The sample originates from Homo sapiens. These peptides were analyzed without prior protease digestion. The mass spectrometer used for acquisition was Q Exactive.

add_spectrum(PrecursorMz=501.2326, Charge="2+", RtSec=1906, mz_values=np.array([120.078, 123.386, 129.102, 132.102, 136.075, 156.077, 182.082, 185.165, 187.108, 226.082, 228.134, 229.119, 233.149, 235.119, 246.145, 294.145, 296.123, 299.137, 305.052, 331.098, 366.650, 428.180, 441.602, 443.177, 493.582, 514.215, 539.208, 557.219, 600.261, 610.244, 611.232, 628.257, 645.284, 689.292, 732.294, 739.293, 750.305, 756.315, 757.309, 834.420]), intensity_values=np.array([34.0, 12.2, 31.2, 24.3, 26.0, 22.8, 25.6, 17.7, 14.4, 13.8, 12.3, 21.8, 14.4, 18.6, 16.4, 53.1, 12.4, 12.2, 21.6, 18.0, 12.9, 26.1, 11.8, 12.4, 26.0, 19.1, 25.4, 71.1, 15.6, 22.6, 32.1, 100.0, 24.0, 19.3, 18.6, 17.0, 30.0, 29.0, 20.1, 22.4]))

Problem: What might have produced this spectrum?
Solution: NPSEEAQNL
Conf.: almost certain, 99%

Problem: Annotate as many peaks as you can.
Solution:
132.102 y1
246.145 y2
299.137 b3
428.180 b4
557.219 b5
628.257 b6
756.315 b7
228.134 y2-H2O
229.119 y2-NH3
539.208 b5-H2O
610.244 b6-H2O
611.232 b6-NH3
739.293 b7-NH3
600.261 a6
443.177 int. PSEE
514.215 int. PSEEA

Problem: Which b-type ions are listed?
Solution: b3, b4, b5, b6 and b7.

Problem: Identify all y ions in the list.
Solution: y1 and y2.

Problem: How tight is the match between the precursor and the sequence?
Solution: Using the theoretical m/z of 501.2304, one obtains an error of +4.5 ppm.